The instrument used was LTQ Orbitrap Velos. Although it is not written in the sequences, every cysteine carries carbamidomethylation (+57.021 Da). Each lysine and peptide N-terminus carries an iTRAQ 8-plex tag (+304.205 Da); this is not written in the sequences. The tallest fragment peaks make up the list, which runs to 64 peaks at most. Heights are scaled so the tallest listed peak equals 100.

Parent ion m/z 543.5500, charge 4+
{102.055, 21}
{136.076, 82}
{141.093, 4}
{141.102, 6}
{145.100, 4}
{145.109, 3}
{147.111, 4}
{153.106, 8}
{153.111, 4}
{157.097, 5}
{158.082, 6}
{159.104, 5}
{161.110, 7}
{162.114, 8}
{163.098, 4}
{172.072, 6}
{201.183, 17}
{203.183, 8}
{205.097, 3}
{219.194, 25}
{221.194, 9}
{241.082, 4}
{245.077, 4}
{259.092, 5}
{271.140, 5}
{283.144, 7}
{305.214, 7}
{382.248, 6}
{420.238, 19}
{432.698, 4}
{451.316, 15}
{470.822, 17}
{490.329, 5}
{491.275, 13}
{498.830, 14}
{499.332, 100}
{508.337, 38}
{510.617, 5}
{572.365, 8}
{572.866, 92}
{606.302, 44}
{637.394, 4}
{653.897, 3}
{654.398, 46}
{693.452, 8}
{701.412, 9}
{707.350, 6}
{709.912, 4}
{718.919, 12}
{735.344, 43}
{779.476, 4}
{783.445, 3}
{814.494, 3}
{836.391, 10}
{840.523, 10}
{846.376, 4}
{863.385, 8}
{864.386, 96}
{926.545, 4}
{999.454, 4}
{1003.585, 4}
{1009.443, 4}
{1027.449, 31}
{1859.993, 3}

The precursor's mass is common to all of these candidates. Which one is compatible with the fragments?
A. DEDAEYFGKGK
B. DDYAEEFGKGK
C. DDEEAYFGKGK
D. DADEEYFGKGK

Answer D: DADEEYFGKGK. How many b and y ions match? 12 for A, 9 for B, 10 for C and 15 for D.

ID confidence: very high, 99%
Peak assignments: y1 +K 451.32, y2 +G 508.34, y3 2+ +K 470.82, y4 2+ +G 499.33, y5 2+ +F 572.87, y5 3+ 382.25, y6 2+ +Y 654.40, y7 2+ +E 718.92, y8 2+ +E 783.45, b1 +D 420.24, b2 +A 491.28, b3 +D 606.30, b4 +E 735.34, b5 +E 864.39, b6 +Y 1027.45, y2-H2O 490.33, y7-H2O 2+ 709.91, b5-H2O 846.38, b6-H2O 1009.44, a4 707.35, a5 836.39, a6 999.45, FG internal 205.10, EE-H2O internal 241.08, DE internal 245.08, EE internal 259.09, FGK internal 637.39, imm(E) 102.06, imm(Y) 136.08, whole tag 305.21